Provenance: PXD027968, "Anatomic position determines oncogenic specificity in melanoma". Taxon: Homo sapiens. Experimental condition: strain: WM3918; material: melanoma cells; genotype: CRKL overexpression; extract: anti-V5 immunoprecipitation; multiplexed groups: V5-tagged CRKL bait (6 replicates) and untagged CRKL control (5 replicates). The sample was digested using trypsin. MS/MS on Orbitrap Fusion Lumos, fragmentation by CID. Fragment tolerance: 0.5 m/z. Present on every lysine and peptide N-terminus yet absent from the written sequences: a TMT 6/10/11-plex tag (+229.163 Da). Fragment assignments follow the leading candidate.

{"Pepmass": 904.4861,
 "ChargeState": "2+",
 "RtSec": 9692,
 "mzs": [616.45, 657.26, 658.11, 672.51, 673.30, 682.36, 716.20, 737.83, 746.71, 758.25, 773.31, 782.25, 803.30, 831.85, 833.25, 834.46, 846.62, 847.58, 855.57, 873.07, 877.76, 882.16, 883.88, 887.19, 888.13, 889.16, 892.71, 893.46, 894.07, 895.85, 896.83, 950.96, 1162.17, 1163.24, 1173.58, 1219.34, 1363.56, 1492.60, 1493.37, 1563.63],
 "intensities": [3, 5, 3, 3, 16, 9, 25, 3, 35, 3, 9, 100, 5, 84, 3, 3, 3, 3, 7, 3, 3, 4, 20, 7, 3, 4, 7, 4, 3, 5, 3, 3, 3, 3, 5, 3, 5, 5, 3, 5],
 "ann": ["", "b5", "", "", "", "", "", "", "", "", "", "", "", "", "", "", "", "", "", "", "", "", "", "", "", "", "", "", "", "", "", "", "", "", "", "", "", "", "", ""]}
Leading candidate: GIGTVTFEQSIEAVQ 50% or something else 50%
Precursor neutral mass: 1806.958 Da